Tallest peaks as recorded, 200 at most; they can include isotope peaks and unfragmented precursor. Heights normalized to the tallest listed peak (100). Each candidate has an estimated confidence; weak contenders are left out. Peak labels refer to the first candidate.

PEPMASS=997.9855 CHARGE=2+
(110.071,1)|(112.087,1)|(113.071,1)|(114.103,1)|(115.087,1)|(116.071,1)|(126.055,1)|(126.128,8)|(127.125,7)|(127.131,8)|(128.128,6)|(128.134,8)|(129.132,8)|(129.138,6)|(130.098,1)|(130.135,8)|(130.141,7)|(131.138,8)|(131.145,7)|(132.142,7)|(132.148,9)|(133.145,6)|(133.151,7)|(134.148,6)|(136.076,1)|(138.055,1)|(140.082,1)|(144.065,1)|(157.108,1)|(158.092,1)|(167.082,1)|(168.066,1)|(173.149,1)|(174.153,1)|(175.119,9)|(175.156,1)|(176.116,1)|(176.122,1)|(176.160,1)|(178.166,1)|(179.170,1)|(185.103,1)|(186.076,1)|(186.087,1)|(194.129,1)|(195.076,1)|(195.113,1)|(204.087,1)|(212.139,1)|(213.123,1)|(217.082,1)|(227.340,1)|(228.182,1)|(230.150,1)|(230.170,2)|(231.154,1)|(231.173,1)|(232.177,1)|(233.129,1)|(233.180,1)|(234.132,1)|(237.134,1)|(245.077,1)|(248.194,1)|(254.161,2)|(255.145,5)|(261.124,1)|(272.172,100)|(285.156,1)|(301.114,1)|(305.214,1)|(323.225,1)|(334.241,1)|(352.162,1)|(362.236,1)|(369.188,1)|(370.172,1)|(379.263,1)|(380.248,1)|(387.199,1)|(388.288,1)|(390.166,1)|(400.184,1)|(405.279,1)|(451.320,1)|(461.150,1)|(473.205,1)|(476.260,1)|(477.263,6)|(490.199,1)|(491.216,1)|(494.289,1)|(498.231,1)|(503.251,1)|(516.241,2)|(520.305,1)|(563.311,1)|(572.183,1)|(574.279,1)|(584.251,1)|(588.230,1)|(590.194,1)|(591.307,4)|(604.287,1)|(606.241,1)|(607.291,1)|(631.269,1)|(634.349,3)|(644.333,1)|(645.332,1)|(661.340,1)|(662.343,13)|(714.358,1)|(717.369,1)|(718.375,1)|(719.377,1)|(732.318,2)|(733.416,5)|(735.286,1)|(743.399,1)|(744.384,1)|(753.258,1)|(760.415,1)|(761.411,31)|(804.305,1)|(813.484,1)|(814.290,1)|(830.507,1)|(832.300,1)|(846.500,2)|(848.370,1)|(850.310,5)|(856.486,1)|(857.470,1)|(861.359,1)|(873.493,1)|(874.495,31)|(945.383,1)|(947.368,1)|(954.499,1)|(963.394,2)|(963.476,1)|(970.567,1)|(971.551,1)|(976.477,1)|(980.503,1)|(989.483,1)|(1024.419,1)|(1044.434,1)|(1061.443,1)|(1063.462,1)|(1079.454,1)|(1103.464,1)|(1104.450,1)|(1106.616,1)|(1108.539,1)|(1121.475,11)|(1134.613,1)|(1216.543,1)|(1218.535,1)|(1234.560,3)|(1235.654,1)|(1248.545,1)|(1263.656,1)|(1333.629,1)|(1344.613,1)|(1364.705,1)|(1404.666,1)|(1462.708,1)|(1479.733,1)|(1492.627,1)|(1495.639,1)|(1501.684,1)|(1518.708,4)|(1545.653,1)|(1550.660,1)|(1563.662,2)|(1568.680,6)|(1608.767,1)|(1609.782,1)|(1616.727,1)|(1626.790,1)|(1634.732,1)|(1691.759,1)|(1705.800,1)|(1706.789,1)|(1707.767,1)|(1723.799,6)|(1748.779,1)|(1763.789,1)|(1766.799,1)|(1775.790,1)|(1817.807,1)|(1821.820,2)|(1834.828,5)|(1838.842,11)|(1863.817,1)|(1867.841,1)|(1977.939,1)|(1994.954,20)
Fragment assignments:
m/z 175.119: y1+ +R
m/z 272.172: y2+ +P
m/z 387.199: y3+ +D
m/z 516.241: y4+ +E
m/z 631.269: y5+ +D
m/z 732.318: y6+ +T
m/z 861.359: y7+ +E
m/z 1024.419: y8+ +Y
m/z 1121.475: y9+ +P
m/z 1234.560: y10+ +I
m/z 1333.629: y11+ +V
m/z 1404.666: y12+ +A
m/z 1518.708: y13+ +N
m/z 362.236: b1+ +[TMTpro]-G
m/z 477.263: b2+ +D
m/z 591.307: b3+ +N
m/z 662.343: b4+ +A
m/z 761.411: b5+ +V
m/z 874.495: b6+ +I
m/z 971.551: b7+ +P
m/z 1134.613: b8+ +Y
m/z 1263.656: b9+ +E
m/z 1364.705: b10+ +T
m/z 1479.733: b11+ +D
m/z 1608.767: b12+ +E
m/z 1723.799: b13+ +D
m/z 157.108: y1-H2O+
m/z 158.092: y1-NH3+
m/z 254.161: y2-H2O+
m/z 255.145: y2-NH3+
m/z 369.188: y3-H2O+
m/z 370.172: y3-NH3+
m/z 498.231: y4-H2O+
m/z 1103.464: y9-H2O+
m/z 1104.450: y9-NH3+
m/z 1216.543: y10-H2O+
m/z 1501.684: y13-NH3+
m/z 574.279: b3-NH3+
m/z 644.333: b4-H2O+
m/z 743.399: b5-H2O+
m/z 744.384: b5-NH3+
m/z 856.486: b6-H2O+
m/z 857.470: b6-NH3+
m/z 1462.708: b11-NH3+
m/z 1705.800: b13-H2O+
m/z 334.241: a1+
m/z 563.311: a3+
m/z 634.349: a4+
m/z 733.416: a5+
m/z 846.500: a6+
m/z 1106.616: a8+
m/z 1235.654: a9+
m/z 1994.954: precursor+
m/z 186.087: internal NA
m/z 217.082: internal TD
m/z 233.129: internal PY-CO
m/z 245.077: internal DE
m/z 261.124: internal PY
m/z 285.156: internal NAV
m/z 301.114: internal DNA
m/z 390.166: internal PYE
m/z 400.184: internal DNAV
m/z 461.150: internal TDED
m/z 491.216: internal PYET
m/z 503.251: internal IPYE
m/z 606.241: internal PYETD
m/z 735.286: internal PYETDE
m/z 112.087: immonium R-NH3
m/z 136.076: immonium Y
m/z 305.214: cleaved tag
m/z 126.128: tag reporter
m/z 127.125: tag reporter
m/z 127.131: tag reporter
m/z 128.128: tag reporter
m/z 128.134: tag reporter
m/z 129.132: tag reporter
m/z 129.138: tag reporter
m/z 130.135: tag reporter
m/z 130.141: tag reporter
m/z 131.138: tag reporter
m/z 131.145: tag reporter
m/z 132.142: tag reporter
m/z 132.148: tag reporter
m/z 133.145: tag reporter
m/z 133.151: tag reporter
m/z 134.148: tag reporter
m/z 176.122: y1+ iso1
m/z 234.132: internal PY-CO iso1
Sequence: [TMTpro]-GDNAVIPYETDEDPR [99%]
PTMs: a TMTpro tag on the N-terminus
Precursor error: +0.5 ppm
Explained intensity: 87%
Backbone bonds with an ion: 14 of 14
Protein match: Rho GTPase-activating protein 35 (Arhgap35, P81128)
Organism: Rattus norvegicus

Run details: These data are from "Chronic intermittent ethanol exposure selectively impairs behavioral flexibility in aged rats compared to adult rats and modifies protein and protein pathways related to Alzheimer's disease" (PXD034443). The sample material stems from Rattus norvegicus. Sample details: material: hippocampus; time: young adult (8 weeks old at start); tmt mix: ethanol gavage and water gavage rats; fraction: 5. The proteins underwent trypsin digestion. Data acquired on Q Exactive HF.